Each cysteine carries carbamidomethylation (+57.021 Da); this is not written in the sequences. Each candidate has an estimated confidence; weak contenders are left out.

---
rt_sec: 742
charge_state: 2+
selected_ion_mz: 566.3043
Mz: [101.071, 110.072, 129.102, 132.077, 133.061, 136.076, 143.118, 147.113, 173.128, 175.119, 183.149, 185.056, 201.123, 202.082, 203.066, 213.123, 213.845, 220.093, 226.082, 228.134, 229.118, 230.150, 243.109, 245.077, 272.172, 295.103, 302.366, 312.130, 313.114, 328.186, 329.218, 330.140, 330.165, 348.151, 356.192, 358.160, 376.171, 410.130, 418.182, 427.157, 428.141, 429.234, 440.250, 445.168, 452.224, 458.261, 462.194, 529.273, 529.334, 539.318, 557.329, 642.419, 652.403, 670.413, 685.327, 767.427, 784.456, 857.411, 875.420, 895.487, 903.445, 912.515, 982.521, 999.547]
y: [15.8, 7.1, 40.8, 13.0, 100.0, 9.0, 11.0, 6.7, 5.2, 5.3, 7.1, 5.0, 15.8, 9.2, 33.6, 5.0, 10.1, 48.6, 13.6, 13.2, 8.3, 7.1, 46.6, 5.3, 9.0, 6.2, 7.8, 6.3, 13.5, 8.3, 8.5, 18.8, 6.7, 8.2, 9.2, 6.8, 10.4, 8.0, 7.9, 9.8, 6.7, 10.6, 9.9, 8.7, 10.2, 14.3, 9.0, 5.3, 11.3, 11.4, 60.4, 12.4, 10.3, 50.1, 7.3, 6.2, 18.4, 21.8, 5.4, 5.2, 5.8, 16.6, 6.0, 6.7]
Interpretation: KTVEVINQSN
Match confidence: 99%
Modifications: none; Theoretical neutral mass: 1130.5932 Da; Intensity explained: 69%; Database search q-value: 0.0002; Measured neutral mass: 1130.594 Da; Specificity: one end was not made by the enzyme; Residues whose order the peaks leave open: K1-T2
Peak labels: y1 = 133.061; y2 = 220.093; y3 = 348.151; y4 = 462.194; b2 = 230.150; b3 = 329.218; b4 = 458.261; b5 = 557.329; b6 = 670.413; b7 = 784.456; b8 = 912.515; b9 = 999.547; y2-H2O = 202.082; y2-NH3 = 203.066; y3-H2O = 330.140; y4-NH3 = 445.168; b2-NH3 = 213.123; b4-H2O = 440.250; b5-H2O = 539.318; b6-H2O = 652.403; b7-NH3 = 767.427; b8-NH3 = 895.487; b9-NH3 = 982.521; a5 = 529.334; a6 = 642.419; int(TV-CO) = 173.128; int(TV) = 201.123; int(IN) = 228.134; int(VE) = 229.118; int(NQ) = 243.109; int(VEV) = 328.186; int(TVE) = 330.165; int(INQ) = 356.192; int(TVEV) = 429.234; immonium Q = 101.071

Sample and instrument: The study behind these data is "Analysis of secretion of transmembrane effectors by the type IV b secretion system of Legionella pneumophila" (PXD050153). Source species: Legionella pneumophila. Protein digestion was performed with trypsin. Spectra were acquired by HCD fragmentation; the instrument was Q Exactive.